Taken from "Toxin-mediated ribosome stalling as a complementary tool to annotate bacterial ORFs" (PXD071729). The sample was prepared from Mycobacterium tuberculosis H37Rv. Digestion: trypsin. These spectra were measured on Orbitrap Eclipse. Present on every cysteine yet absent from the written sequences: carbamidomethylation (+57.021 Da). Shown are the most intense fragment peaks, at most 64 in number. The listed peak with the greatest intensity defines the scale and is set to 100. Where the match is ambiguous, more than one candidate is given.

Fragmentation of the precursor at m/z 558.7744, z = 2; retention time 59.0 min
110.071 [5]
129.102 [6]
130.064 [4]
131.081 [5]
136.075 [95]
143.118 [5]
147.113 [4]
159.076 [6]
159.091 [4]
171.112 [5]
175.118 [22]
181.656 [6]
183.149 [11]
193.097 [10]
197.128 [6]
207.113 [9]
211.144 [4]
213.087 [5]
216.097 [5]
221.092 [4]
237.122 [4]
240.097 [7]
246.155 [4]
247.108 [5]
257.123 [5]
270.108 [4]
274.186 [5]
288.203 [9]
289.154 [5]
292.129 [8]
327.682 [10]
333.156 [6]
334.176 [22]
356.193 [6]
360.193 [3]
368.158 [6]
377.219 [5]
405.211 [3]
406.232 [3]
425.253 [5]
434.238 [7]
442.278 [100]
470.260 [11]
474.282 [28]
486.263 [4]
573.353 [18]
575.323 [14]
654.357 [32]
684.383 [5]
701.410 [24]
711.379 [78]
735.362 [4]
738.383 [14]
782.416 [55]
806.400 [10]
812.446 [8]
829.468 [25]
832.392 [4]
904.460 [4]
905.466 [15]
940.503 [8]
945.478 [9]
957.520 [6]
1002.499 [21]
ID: GGTYYPMTVK (very high)
Formula: C51H77N11O15S; Error: +1.9 ppm; Species: Mycobacterium tuberculosis; Order taken from the database: P6-V9
Fragment ions:
147.113 → y1
575.323 → y5
738.383 → y6
1002.499 → y8
216.097 → b3
129.102 → y1-18
136.075 → immonium Y
Likely co-fragmented peptide: LGYAGPDPVAR/2 at m/z 558.30, with b2 171.112, y1 175.118, y2 246.155, b3 334.176, b4 405.211, y4 442.278, y6 654.357, y7 711.379, y8 782.416, y9 945.478